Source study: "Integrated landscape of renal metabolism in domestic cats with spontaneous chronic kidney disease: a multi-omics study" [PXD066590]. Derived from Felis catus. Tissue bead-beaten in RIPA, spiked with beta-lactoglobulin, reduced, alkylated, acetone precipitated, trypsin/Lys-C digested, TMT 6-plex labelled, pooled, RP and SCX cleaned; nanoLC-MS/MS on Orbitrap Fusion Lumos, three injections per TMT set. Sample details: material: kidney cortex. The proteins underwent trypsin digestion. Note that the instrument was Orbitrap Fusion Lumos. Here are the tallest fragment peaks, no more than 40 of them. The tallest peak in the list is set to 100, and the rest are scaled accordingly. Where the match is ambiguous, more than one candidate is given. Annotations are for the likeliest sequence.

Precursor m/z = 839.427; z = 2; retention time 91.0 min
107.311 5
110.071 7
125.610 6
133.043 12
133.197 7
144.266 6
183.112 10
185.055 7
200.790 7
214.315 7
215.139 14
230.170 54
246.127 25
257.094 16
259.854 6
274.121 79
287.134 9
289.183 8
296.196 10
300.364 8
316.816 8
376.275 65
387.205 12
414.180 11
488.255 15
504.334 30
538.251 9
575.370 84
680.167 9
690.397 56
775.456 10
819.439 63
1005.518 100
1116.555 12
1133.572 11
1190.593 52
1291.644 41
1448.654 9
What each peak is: 133.04 [immonium C(cam)], 215.14 [int LT], 230.17 [intact tag], 246.13 [a2], 274.12 [b2], 287.13 [int TGQ], 376.28 [y1], 387.21 [b3], 488.26 [b4], 504.33 [y2], 575.37 [y3], 690.40 [y4], 819.44 [y5], 1005.52 [y6], 1116.56 [y7-17], 1133.57 [y7], 1190.59 [y8], 1291.64 [y9]
Best candidate: LC(cam)LTGQWEDAQK(tmt) - near certain, 99%
PTMs: carbamidomethylation on C2 and a TMT 6/10/11-plex tag on K12; Elemental formula: C70[13C]4H117N18[15N]O23S; Calculated monoisotopic mass: 1676.8395 Da; Species: Felis catus; Observed mass: 1676.839 Da; Order taken from the database: L1-C2